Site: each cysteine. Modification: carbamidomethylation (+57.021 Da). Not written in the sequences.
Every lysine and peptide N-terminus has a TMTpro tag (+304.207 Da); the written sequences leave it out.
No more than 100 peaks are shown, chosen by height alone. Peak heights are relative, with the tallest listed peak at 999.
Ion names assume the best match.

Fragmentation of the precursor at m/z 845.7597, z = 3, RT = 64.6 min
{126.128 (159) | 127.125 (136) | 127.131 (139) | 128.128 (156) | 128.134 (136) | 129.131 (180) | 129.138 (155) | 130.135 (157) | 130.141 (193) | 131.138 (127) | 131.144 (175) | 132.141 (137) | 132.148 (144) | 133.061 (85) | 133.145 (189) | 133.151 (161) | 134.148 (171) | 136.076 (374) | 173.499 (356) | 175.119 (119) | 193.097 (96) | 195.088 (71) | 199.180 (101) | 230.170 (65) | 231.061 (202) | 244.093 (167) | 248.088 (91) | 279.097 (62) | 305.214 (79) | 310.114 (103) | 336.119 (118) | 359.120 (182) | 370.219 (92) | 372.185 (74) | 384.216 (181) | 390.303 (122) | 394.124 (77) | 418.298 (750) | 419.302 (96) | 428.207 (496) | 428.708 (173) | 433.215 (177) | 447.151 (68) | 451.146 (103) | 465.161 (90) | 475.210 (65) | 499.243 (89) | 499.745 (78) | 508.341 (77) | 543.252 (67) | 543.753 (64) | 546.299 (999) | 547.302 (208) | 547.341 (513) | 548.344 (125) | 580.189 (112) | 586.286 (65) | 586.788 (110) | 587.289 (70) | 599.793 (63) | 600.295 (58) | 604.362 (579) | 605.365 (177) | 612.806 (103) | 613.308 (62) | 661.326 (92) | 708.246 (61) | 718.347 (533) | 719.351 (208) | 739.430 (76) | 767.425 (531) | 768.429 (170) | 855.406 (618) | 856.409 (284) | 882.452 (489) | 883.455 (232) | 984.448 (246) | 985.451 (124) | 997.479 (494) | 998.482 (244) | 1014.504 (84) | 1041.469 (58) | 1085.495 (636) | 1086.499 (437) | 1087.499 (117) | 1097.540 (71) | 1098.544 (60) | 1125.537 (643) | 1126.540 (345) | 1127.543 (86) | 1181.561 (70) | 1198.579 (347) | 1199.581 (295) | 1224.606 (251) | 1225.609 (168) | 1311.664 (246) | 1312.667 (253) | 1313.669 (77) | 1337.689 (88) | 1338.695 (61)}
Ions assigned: y1 (175.119); y4 (433.215); y5 (546.299); y6 (661.326); y7 (718.347); y8 (855.406); y8 2+ (428.207); y9 (984.448); y10 (1085.495); y10 2+ (543.252); y11 (1198.579); y11 2+ (599.793); y12 (1311.664); b1 (418.298); b2 (547.341); b3 (604.362); b4 (767.425); b5 (882.452); b6 (997.479); b7 (1125.537); b8 (1224.606); b9 (1337.689); y11-NH3 (1181.561); a1 (390.303); a4 (739.430); a7 (1097.540); int HG (195.088); int DD (231.061); int DQ (244.093); int YD (279.097); int HGD (310.114); int GYD (336.119); int DDQ (359.120); int LGNS (372.185); int YDD (394.124); int GYDD (451.146); int EGYD (465.161); immonium Y (136.076); intact tag (305.214); reporter (126.128); reporter (127.125); reporter (127.131); reporter (128.128); reporter (128.134); reporter (129.131); reporter (129.138); reporter (130.135); reporter (130.141); reporter (131.138); reporter (131.144); reporter (132.141); reporter (132.148); reporter (133.145); reporter (133.151); reporter (134.148); b1 13C (419.302); y8 2+ 13C (428.708); y10 2+ 13C (543.753); y5 13C (547.302); b2 13C (548.344); y11 2+ 13C (600.295); b3 13C (605.365); y7 13C (719.351); b4 13C (768.429); y8 13C (856.409); b5 13C (883.455); y9 13C (985.451); b6 13C (998.482); y10 13C (1086.499); y10 13C2 (1087.499); a7 13C (1098.544); b7 13C (1126.540); b7 13C2 (1127.543); y11 13C (1199.581); b8 13C (1225.609); y12 13C (1312.667); y12 13C2 (1313.669); b9 13C (1338.695)
Leading candidate: IEGYDDQVLITEHGDLGNSR
Reliability: almost certain
Runners-up: none found
Molecular formula: C102[13C]7H172N28[15N]2O39
Precursor error: -0.0 ppm
Share of listed intensity explained: 89%
Backbone bonds with an ion: 17 of 19
Residues the ladder does not order: G17-S19

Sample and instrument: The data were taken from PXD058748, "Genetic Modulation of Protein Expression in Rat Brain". The origin of the sample is Rattus norvegicus. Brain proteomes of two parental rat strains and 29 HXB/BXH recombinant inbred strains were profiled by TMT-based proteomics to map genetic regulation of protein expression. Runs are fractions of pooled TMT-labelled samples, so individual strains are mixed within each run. Conditions of this sample: material: whole brain. Protease used: trypsin. Fragmentation was carried out by HCD, with Orbitrap Fusion as the instrument.